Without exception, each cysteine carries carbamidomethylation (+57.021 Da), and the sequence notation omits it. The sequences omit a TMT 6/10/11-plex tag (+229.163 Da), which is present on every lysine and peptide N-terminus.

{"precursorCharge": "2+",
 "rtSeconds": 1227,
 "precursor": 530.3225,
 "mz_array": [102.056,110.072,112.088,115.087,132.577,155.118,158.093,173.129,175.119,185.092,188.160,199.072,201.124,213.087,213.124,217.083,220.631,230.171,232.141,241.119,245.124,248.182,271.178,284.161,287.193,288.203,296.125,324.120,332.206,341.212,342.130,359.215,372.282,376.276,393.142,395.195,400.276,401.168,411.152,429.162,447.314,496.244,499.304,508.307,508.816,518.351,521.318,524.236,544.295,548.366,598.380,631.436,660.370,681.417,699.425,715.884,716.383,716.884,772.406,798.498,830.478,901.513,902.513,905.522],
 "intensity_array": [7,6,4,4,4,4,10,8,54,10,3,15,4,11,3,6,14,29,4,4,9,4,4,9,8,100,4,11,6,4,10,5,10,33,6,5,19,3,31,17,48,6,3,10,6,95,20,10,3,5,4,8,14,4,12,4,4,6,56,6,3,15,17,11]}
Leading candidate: GLPTTVSR (prob. 99%)
Modifications: only the fixed ones | Molecular formula: C43[13C]4H83N12[15N]O14 | Calculated monoisotopic mass: 1058.6287 Da | Backbone bonds with an ion: 6 of 7 | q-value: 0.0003 | Source protein: Tetratricopeptide repeat protein (DQK91_19970, A0A6P1ZDE5) | Measured neutral mass: 1058.630 Da | Order not fixed by the main ion series: P3-T4
Assigned peaks:
175.119 y1
230.171 whole tag
521.318 precursor-H2O²⁺
400.276 b2
660.370 y6
699.425 b5
372.282 a2
158.093 y1-NH3
245.124 y2-NH3
287.193 b1
798.498 b6
112.088 imm. R-NH3
681.417 b5-H2O
598.380 b4

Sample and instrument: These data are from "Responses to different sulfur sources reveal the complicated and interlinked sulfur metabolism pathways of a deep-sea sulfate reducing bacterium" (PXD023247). The origin of the sample is Oceanidesulfovibrio marinus. Conditions of this sample: run type: fraction series; strain: CS1; material: cells. Proteins were subjected to digestion with trypsin. Spectra were recorded on Q Exactive Plus using HCD fragmentation.